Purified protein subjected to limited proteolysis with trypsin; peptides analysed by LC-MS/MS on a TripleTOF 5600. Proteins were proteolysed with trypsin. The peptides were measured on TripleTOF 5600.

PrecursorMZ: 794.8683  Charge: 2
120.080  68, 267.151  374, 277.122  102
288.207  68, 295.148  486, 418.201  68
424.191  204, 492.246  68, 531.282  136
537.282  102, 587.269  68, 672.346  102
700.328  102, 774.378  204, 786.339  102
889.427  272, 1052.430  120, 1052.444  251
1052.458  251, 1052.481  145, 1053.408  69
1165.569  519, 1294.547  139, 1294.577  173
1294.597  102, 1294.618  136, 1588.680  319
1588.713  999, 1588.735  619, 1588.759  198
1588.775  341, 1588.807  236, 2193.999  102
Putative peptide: FFELYDENNELR (0.99)
Elemental formula: C72H101N17O24
Precursor error: +0.9 ppm
Bonds covered: 7 of 11
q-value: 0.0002
Taxon: Escherichia coli
Neutral mass: 1587.722 Da
Order not fixed by the main ion series: E7-N8, N9-E10, L11-R12
Annotation:
y2+ +LR	288.207
y4+ +NE	531.282
y6+ +EN	774.378
y8+ +YD	1052.458
y9+ +L	1165.569
y10+ +E	1294.597
b2+ +FF	295.148
b3+ +E	424.191
b4+ +L	537.282
b5+ +Y	700.328
a2+	267.151
a5+	672.346
p-NH3++	786.339
p+	1588.735
imm. F	120.080